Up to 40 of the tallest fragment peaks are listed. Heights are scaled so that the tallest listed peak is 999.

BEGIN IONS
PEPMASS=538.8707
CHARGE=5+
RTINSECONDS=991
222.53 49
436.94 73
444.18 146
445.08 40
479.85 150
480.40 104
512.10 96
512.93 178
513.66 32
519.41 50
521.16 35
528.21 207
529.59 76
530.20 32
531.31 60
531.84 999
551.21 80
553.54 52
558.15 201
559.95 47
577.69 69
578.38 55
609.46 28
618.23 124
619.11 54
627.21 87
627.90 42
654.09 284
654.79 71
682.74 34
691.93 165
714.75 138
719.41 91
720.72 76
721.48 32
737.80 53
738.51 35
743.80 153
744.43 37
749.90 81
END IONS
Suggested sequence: ADYEKHKVYACEVTHQGLSSPVTK
Probability correct: 0.99
PTMs: none
Theoretical neutral mass: 2689.3170 Da
Matched intensity: 30%
Bonds covered: 6 of 23
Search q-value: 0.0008
Order not fixed by the main ion series: A1-H6, K7-E12, V13-G17, P21-K24
Peak labels: 444.18 y4, 531.31 y5, 618.23 y6, 627.21 y12^2, 744.43 b6, 719.41 b12^2, 654.09 b17^3, 749.90 b20^3, 691.93 y13^2 or b18^3, 743.80 y14^2 or b20-H2O^3, 445.08 y4+i, 619.11 y6+i

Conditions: Sample species: Homo sapiens. The study asks which serum proteins travel with IgA1 in circulating immune complexes in IgA nephropathy. Serum IgA1 from patients and healthy controls was purified and separated by size exclusion chromatography into three molecular forms: immune complexes, polymeric IgA1 and monomeric IgA1. Each form was proteolytically digested and its proteome profiled by LC-MS. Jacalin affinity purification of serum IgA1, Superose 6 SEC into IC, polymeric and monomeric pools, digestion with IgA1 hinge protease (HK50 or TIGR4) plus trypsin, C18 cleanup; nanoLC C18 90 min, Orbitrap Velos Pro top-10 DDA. The protease here was trypsin. The mass spectrometer used for acquisition was LTQ Orbitrap Velos. Fragment tolerance: 0.5 m/z.